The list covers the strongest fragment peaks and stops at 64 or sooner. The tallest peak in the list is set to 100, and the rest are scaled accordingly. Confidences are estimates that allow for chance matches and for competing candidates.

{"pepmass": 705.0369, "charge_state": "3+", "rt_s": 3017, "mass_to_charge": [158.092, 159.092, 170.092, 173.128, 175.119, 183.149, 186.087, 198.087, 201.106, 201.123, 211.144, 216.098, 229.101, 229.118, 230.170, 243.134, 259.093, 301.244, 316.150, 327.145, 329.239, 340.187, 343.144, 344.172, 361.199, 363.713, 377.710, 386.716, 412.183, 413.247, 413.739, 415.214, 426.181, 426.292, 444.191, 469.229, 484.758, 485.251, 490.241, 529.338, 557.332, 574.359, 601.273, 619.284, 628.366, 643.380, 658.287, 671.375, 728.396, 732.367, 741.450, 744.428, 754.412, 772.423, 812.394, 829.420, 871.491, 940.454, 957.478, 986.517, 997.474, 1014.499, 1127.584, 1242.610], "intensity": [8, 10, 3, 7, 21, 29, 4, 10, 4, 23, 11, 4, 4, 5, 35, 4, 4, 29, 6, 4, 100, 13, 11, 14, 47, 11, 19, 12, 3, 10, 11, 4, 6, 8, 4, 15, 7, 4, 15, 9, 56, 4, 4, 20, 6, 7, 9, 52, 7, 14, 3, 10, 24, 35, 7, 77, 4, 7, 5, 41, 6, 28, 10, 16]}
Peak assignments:
- y1 +R, 175.119
- y2 +W, 361.199
- y3 +E, 490.241
- y4 +E, 619.284
- y5 +I, 732.367
- y6 +P, 829.420
- y6^2, 415.214
- y7 +Q, 957.478
- y8 +G, 1014.499
- y9 +L, 1127.584
- y10 +D, 1242.610
- b1 +(+229.16)-V, 329.239
- b2 +P, 426.292
- b3 +M, 557.332
- b4 +N, 671.375
- b5 +T, 772.423
- b6 +V, 871.491
- b7 +D, 986.517
- y1-NH3, 158.092
- y2-NH3, 344.172
- y4-H2O, 601.273
- y6-NH3, 812.394
- y7-NH3, 940.454
- y8-NH3, 997.474
- b5-H2O, 754.412
- a1, 301.244
- a3, 529.338
- a4, 643.380
- a5, 744.428
- internal-TV-CO, 173.128
- internal-PI-CO, 183.149
- internal-GQ, 186.087
- internal-NT-H2O, 198.087
- internal-PM-CO, 201.106
- internal-TV, 201.123
- internal-PI, 211.144
- internal-NT, 216.098
- internal-PM, 229.101
- internal-DL, 229.118
- internal-IE, 243.134
- internal-EE, 259.093
- internal-TVD, 316.150
- internal-PIE, 340.187
- internal-PMN, 343.144
- internal-PMNT, 444.191
- internal-PIEE, 469.229
- internal-PMNTVD, 658.287
- Imm-W, 159.092
- intact tag, 230.170
Top hit: (+229.16)-VPMNTVDLGQPIEEWR
Est. probability: 0.99
Mods: a TMT 6/10/11-plex tag on the N-terminus
Elemental formula: C91[13C]4H150N23[15N]O28S
Theoretical neutral mass: 2112.0877 Da
Error: +0.6 ppm
Share of listed intensity explained: 89%
Source protein: Synaptotagmin-2 (Syt2, P29101)
Taxon: Rattus norvegicus
Measured neutral mass: 2112.089 Da

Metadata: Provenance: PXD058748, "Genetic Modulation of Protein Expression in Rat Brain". The sample is from Rattus norvegicus. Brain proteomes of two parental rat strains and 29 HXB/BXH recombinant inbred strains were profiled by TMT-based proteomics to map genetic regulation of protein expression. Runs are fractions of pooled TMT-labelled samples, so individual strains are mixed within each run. Conditions of this sample: material: whole brain. Peptides were generated by digestion with trypsin. Measured on Orbitrap Fusion (HCD).